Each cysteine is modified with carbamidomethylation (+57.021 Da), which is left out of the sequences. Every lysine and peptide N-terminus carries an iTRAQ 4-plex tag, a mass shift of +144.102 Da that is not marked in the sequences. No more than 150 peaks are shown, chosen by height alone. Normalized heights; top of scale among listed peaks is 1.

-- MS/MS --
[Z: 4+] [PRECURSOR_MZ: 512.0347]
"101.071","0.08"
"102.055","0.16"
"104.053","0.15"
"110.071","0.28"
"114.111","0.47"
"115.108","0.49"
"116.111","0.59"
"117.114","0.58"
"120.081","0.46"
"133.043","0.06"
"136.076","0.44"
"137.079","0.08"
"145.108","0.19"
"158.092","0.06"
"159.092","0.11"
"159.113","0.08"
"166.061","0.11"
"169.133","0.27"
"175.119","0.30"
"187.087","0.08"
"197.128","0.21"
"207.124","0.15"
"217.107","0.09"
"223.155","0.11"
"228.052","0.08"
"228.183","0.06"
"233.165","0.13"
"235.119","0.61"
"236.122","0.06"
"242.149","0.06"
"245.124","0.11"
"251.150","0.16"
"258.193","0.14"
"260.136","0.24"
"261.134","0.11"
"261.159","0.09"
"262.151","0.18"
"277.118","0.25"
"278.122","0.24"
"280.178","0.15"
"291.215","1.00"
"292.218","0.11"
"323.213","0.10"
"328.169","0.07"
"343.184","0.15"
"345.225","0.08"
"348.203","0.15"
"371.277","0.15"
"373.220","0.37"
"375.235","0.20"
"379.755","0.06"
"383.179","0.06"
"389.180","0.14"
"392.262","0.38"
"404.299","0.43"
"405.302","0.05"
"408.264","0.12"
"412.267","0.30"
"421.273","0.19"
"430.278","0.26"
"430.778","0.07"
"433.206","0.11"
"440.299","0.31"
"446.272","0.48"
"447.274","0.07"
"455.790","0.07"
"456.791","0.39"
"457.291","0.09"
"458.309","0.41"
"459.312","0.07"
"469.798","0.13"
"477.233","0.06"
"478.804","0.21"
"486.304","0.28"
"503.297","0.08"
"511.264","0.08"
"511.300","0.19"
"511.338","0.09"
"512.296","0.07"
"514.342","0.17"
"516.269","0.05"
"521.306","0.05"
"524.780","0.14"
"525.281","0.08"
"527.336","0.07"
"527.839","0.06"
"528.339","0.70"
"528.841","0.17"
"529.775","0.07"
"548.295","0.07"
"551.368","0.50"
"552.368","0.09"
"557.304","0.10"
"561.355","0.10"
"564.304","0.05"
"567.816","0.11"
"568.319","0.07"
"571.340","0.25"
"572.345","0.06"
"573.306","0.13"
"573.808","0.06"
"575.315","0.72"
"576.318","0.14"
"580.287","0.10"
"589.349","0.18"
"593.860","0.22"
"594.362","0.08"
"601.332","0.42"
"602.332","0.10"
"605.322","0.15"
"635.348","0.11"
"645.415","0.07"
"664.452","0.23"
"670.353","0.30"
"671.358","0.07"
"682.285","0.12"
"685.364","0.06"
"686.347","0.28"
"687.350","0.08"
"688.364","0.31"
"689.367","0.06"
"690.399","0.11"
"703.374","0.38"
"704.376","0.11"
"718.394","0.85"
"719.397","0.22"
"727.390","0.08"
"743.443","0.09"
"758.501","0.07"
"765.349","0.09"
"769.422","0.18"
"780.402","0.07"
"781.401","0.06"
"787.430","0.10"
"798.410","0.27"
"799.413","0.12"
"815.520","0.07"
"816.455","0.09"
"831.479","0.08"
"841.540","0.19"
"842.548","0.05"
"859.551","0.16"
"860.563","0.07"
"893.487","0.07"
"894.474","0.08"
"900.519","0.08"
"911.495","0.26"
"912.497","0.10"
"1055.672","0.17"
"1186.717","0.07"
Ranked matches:
1. DLLDSVLPHLYNETK (99%)
PTMs: only the fixed ones
Molecular formula: C87[13C]6H149N21[15N]2O28
Theoretical neutral mass: 2044.1084 Da
Precursor mass error: +0.6 ppm
Bonds covered: 14 of 14
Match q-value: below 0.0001
From protein: Cullin-associated NEDD8-dissociated protein 1 (Cand1, Q6ZQ38)
Species: Mus musculus
Residues whose order the peaks leave open: none
Labelled peaks:
y1	291.215
y2	392.262
y3	521.306
y3 2+	261.159
y4	635.348
y5	798.410
y6	911.495
y7 2+	524.780
y8 2+	573.306
b1	260.136
b2	373.220
b3	486.304
b4	601.332
b5	688.364
b6	787.430
b7	900.519
b9 2+	567.816
y2-NH3	375.235
y3-H2O	503.297
y6-NH3	894.474
y7-NH3 2+	516.269
y8-H2O 2+	564.304
b5-H2O	670.353
b6-H2O	769.422
a2	345.225
a3	458.309
int LPH	348.203
int VLPH	447.274
int PHLY	511.264
imm E	102.055
imm H	110.071
imm Y	136.076
cleaved tag	145.108
reporter	114.111
reporter	115.108
reporter	116.111
reporter	117.114
imm Y M+1	137.079
y1 M+1	292.218
a3 M+1	459.312
y7 2+ M+1	525.281
b9 2+ M+1	568.319
y8 2+ M+1	573.808
b4 M+1	602.332
b5-H2O M+1	671.358
b5 M+1	689.367
y5 M+1	799.413
y6 M+1	912.497

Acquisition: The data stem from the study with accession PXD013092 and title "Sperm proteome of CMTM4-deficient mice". Derived from Mus musculus. Sample conditions: material: sperm; itraq mix: Cmtm4 knockout and wild type. The sample was digested using trypsin. Data were collected on Q Exactive.